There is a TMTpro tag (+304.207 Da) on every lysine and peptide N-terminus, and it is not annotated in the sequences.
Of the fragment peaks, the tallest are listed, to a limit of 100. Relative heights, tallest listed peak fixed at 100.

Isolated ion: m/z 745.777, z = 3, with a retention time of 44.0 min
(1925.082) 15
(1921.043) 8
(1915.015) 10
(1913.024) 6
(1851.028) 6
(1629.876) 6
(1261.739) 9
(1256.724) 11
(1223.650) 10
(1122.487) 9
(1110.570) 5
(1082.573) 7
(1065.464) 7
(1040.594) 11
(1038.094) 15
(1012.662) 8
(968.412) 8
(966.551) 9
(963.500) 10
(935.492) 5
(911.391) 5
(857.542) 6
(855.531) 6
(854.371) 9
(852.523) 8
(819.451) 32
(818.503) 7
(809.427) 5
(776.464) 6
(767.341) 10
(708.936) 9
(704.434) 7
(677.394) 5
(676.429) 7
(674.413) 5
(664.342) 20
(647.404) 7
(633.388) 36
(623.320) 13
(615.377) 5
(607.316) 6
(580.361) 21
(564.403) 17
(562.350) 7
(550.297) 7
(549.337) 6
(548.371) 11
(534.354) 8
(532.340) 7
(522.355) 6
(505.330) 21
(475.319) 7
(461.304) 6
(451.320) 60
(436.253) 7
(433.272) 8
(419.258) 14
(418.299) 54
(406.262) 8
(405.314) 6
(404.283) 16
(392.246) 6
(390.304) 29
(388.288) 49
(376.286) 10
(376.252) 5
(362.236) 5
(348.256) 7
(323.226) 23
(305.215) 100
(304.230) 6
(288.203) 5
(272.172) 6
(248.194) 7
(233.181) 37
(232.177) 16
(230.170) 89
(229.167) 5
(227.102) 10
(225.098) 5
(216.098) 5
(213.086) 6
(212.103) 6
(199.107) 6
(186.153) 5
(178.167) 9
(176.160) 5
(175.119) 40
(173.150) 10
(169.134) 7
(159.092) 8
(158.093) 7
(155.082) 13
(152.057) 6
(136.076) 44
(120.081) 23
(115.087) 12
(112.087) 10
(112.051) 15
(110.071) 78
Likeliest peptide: LSQADGSFLKEK (firm, 99%)
PTMs: only the fixed ones
Chemical formula: C82[13C]21H170N18[15N]6O29
Explained intensity: 32%
Cleavages seen: 10 of 11
Protein: Utrophin (UTRN, P46939)
Residues: 2046-2057
Organism: Homo sapiens
Fragment ions: 451.320 is y1 +K | 580.361 is y2 +E | 1012.662 is y3 +K | 708.936 is y7(2+) | 418.299 is b1 +L | 505.330 is b2 +S | 633.388 is b3 +Q | 704.434 is b4 +A | 819.451 is b5 +D | 963.500 is b7 +GS | 1110.570 is b8 +F | 1223.650 is b9 +L | 562.350 is y2-H2O | 615.377 is b3-H2O | 390.304 is a1 | 676.429 is a4 | 1082.573 is a8 | 120.081 is imm(F) | 305.215 is whole tag

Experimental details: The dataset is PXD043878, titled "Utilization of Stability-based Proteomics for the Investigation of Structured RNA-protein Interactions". Source species: Homo sapiens. Recorded for this sample: strain: LNCaP; material: nuclear lysate. The peptides come from proteins digested with trypsin. Spectra were recorded on Orbitrap Exploris 480 using HCD fragmentation.